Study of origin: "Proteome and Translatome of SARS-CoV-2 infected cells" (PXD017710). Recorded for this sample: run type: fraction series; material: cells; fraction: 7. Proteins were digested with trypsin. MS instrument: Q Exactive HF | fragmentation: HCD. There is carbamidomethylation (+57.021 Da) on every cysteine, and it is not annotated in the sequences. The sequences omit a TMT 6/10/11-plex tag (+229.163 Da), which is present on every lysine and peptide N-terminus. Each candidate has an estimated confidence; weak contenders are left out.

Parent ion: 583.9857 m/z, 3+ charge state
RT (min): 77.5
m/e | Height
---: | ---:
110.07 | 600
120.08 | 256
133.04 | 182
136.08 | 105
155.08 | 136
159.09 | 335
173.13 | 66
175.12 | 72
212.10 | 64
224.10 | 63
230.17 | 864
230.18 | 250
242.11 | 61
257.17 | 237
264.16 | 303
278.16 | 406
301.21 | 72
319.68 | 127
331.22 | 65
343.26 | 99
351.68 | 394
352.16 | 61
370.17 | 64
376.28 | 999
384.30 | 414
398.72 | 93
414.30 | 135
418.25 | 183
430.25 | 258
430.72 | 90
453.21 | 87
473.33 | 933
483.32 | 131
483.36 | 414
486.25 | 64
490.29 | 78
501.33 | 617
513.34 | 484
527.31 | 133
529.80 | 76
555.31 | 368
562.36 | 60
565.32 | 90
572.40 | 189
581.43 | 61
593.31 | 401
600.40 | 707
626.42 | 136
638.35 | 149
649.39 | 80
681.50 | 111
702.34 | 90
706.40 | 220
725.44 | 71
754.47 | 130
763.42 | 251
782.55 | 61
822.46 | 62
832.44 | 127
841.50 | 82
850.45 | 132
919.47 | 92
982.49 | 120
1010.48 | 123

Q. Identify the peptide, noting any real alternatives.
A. TSHM[Oxidation]WFEIPK (confidence 99%)

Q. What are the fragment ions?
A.
* 110.07 = H immonium
* 120.08 = F immonium
* 159.09 = W immonium
* 230.17 = intact tag
* 278.16 = b3²⁺
* 331.22 = b1
* 351.68 = b4²⁺
* 376.28 = y1
* 418.25 = b2
* 473.33 = y2
* 527.31 = a3
* 555.31 = b3
* 638.35 = b4-CH4SO
* 702.34 = b4

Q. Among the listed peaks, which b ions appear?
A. b1, b2, b3 and b4.

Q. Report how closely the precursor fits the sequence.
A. We calculate m/z 583.9848, so the error is +1.5 ppm.

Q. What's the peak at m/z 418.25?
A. The m/z 418.25 peak is b2, meaning the first 2 residues (TS), charge 1+.